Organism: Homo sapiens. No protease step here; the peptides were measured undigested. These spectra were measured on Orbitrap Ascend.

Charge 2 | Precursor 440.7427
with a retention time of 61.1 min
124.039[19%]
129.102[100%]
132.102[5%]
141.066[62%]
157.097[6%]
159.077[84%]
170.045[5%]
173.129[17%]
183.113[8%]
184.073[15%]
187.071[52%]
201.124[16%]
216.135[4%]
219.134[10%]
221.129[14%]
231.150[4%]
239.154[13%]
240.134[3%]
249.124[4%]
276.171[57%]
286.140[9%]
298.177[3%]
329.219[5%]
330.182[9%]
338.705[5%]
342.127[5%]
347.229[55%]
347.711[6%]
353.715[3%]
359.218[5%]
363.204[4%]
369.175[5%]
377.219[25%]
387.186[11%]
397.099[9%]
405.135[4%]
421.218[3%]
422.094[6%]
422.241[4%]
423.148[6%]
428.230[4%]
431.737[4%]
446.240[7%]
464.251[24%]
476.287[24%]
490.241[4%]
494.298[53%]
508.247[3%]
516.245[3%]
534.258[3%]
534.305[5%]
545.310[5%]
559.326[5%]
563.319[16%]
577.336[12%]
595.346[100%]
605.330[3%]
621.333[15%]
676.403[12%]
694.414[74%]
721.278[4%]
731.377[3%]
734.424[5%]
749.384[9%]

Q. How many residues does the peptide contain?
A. Number of residues: 8.

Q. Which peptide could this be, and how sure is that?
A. GEVTFKSI
Confidence: very high

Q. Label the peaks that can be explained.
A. 132.102 is y1, 219.134 is y2, 347.229 is y3, 494.298 is y4, 595.346 is y5, 298.177 is y5(2+), 694.414 is y6, 347.711 is y6(2+), 187.071 is b2, 286.140 is b3, 387.186 is b4, 534.258 is b5, 749.384 is b7, 201.124 is y2-H2O, 329.219 is y3-H2O, 476.287 is y4-H2O, 577.336 is y5-H2O, 676.403 is y6-H2O, 338.705 is y6-H2O(2+), 369.175 is b4-H2O, 516.245 is b5-H2O, 731.377 is b7-H2O, 159.077 is a2, 431.737 is p-H2O(2+), 216.135 is KS internal, 221.129 is TF-CO internal, 249.124 is TF internal, 276.171 is FK internal, 363.204 is FKS internal, 377.219 is TFK internal, 464.251 is TFKS internal

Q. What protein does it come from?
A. Putative endoplasmin-like protein (HSP90B2P, Q58FF3), residues 36 to 43 (shared; other genes: 1).